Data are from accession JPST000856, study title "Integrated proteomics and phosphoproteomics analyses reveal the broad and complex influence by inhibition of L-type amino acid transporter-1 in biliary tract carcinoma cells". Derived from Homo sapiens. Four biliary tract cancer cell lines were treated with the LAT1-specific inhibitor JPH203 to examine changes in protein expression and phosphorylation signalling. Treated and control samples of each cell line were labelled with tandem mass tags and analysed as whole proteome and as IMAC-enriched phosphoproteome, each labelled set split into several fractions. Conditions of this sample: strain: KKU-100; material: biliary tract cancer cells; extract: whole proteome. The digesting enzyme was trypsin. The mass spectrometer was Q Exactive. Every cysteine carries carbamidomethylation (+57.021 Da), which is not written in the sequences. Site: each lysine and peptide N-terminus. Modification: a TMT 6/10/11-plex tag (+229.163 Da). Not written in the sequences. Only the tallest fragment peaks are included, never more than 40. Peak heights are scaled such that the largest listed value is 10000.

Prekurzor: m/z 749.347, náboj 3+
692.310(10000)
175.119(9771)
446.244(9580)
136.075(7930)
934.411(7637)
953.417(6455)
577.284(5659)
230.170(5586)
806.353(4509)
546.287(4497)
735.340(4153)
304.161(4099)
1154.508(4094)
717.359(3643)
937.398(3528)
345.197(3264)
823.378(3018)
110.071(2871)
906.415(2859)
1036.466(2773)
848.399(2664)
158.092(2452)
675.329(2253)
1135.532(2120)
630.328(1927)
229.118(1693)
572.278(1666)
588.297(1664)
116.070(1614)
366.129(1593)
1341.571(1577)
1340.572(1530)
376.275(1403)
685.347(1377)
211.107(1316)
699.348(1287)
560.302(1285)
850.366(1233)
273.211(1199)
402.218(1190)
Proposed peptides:
1. TDMDNQIVVSDYAQM[Oxidation]DR | fairly confident, 90%
Mods: oxidation on M15 | Theoretical neutral mass: 2245.0194 Da | Bond coverage: 6 of 16 | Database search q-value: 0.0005 | Taxon: Homo sapiens | Order taken from the database: T1-D2, I7-D16
Peak identities: 136.075 = imm. Y | 158.092 = y1-NH3+ | 175.119 = y1+ | 230.170 = tag ion | 366.129 = int. SDY | 446.244 = b2+ | 572.278 = y5-CH4SO+ | 577.284 = b3+ | 692.310 = b4+ | 735.340 = y6-CH4SO+ | 806.353 = b5+ | 850.366 = y7-CH4SO+ | 906.415 = a6+ | 934.411 = b6+ | 937.398 = y8-CH4SO+ | 1036.466 = y9-CH4SO+ | 1135.532 = y10-CH4SO+